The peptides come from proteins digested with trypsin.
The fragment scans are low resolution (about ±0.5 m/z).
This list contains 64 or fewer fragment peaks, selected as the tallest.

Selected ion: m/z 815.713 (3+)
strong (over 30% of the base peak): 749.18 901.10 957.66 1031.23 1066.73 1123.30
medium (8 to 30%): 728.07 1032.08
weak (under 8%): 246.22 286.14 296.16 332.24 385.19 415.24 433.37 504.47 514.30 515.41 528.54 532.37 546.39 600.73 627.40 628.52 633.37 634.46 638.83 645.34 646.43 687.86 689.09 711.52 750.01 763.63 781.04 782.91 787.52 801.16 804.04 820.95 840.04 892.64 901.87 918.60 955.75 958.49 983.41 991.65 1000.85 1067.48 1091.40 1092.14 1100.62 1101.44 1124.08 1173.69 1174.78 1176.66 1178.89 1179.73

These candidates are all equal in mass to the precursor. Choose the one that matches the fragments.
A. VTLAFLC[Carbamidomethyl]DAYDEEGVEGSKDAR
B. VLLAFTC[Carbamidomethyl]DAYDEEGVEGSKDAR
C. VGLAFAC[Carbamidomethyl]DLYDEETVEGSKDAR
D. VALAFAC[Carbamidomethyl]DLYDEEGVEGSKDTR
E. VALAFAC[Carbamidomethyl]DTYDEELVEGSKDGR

Final answer: A, VTLAFLC[Carbamidomethyl]DAYDEEGVEGSKDAR. The b and y ions that match come to 19 for A, 13 for B, 7 for C, 3 for D and 2 for E.

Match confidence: 99%
Ions assigned: 246.22 is y2, 296.16 is b3-H2O, 385.19 is b4, 514.30 is b5-H2O, 515.41 is b5-H2O isotope, 532.37 is b5, 627.40 is b6-H2O, 628.52 is b6-H2O isotope, 638.83 is y17(3+), 645.34 is b6, 646.43 is y12(2+), 687.86 is y18(3+), 711.52 is y19(3+), 728.07 is y13(2+), 749.18 is y20(3+), 763.63 is y14(2+), 782.91 is y21(3+), 787.52 is b7-H2O, 901.10 is y16(2+), 957.66 is y17(2+), 1031.23 is y18(2+), 1066.73 is y19(2+), 1100.62 is b20(2+), 1123.30 is y20(2+), 1173.69 is y21(2+)